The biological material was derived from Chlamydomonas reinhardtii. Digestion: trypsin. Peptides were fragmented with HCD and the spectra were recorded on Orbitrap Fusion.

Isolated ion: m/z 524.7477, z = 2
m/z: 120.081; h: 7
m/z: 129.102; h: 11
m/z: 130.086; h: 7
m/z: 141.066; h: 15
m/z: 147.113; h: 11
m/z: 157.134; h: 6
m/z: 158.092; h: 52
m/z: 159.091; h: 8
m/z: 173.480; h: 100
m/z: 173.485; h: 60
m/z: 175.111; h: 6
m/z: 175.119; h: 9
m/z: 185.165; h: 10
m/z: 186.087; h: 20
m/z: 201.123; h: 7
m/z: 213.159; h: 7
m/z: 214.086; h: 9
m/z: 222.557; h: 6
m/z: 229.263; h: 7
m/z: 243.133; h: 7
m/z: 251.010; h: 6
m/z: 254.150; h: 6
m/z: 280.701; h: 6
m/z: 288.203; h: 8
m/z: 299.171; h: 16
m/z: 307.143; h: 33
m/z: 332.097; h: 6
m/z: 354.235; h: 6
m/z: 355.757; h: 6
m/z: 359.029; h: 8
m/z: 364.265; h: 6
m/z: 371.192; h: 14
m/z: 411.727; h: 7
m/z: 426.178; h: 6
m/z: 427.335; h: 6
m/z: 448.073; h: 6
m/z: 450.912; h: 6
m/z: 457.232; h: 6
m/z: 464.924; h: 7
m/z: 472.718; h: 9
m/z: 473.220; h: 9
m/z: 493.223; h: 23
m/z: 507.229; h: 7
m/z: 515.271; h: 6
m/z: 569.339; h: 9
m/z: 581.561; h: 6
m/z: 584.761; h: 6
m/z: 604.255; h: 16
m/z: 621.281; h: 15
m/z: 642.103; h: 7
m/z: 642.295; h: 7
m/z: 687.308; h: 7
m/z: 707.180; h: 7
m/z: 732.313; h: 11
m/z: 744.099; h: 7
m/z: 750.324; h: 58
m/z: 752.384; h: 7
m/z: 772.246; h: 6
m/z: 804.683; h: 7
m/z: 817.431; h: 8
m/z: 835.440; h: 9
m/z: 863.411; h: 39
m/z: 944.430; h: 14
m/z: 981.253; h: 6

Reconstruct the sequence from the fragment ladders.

Precursor m/z 524.7477 at 2+ works out to 1047.481 Da neutral mass.

Reading from the C-terminal end, the y series starts at water plus a proton (19.018):
y1 147.113: +128.095 = K
y2 307.143: +160.030 = C(+57.02)
y3 493.223: +186.080 = W
y4 621.281: +128.058 = Q
y5 750.324: +129.043 = E
y6 863.411: +113.087 = L/I
Whole peptide (MH+) minus the last y ion: 185.08 = a gap (could be A + N, or G + Q, in either order)

b-ion ladder, read starting at the N-terminus, from a single proton (1.007):
b2 186.087: +185.080 = a gap (could be A + N, or G + Q, in either order)
b3 299.171: +113.084 = L/I

Combined: (185.080 Da)LEQWC[+57.0215]K. These steps give only the mass of each gap. L = Leu or Ile.

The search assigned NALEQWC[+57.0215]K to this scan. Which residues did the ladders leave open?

185.080: NA, 185.080 by calculation
Peptide mass: 1047.481 Da (calculated).

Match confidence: almost certain
Fragment matches: 750.324 = y5 | 158.092 = a2 | 863.411 = y6 | 307.143 = y2 | 493.223 = y3 | 186.087 = b2 | 299.171 = b3 | 604.255 = y4-NH3 | 621.281 = y4 | 371.192 = internal-LEQ | 129.102 = y1-H2O | 147.113 = y1 | 732.313 = y5-H2O | 159.091 = Imm-W | 130.086 = y1-NH3